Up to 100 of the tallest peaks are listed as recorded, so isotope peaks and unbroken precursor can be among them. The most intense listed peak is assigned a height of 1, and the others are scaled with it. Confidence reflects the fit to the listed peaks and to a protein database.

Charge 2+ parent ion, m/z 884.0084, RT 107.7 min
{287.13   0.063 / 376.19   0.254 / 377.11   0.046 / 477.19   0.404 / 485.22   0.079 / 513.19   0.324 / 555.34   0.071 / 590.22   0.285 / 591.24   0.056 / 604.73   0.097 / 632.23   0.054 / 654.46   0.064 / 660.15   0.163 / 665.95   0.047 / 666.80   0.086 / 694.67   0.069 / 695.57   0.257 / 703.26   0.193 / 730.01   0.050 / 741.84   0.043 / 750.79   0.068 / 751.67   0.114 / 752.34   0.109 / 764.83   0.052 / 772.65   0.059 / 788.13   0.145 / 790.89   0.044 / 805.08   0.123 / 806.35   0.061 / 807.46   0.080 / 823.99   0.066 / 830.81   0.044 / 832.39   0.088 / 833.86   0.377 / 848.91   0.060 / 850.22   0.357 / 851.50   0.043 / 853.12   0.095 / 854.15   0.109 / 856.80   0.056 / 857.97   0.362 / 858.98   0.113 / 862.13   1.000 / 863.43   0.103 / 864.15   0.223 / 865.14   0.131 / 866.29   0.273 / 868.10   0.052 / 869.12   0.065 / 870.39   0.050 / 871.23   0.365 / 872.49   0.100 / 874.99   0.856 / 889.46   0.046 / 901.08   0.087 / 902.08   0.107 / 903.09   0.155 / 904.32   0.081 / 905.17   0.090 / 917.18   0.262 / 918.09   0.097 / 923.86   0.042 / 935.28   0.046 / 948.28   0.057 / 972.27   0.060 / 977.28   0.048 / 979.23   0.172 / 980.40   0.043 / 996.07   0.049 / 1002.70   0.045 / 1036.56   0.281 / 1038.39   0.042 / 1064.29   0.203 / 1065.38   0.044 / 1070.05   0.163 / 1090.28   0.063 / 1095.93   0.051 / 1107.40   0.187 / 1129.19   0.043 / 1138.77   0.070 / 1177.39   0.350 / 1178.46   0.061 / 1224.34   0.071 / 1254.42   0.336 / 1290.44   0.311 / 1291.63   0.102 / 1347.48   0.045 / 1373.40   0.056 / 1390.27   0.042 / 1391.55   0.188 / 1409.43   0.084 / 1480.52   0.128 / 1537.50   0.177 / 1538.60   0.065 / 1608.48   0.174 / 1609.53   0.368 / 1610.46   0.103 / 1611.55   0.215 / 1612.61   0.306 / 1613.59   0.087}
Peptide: [TMT6plex]-GPEFQEFLLTK[TMT6plex] [0.99]
Chemical formula: C78[13C]8H133N15[15N]2O22 | Share of listed intensity explained: 39% | Bonds covered: 9 of 10 | Protein match: Rap1 GTPase-activating protein 1 (Rap1gap, A2ALS5) | Position in protein: 358-368 | Taxon: Mus musculus | Order not shown by the fragments: P2-E3
Fragment annotation: 376.19 = y_1 | 377.11 = y_1 M+1 | 477.19 = y_2 | 485.22 = a_3 | 513.19 = b_3 | 590.22 = y_3 | 591.24 = y_3 M+1 | 632.23 = a_4 | 660.15 = b_4 | 703.26 = y_4 | 788.13 = b_5 | 832.39 = y_5-H2O | 850.22 = y_5 | 874.99 = precursor-H2O 2+ | 917.18 = b_6 | 918.09 = b_6 M+1 | 1064.29 = b_7 | 1065.38 = b_7 M+1 | 1107.40 = y_7 | 1177.39 = b_8 | 1178.46 = b_8 M+1 | 1254.42 = y_8 | 1290.44 = b_9 | 1291.63 = b_9 M+1 | 1391.55 = b_10 | 1480.52 = y_10

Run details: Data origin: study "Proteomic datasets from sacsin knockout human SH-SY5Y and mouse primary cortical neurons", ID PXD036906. The sample analysed here came from Mus musculus. The protein sample was treated with trypsin for digestion. Fragmentation = CID. Fragment tolerance: 0.5 m/z.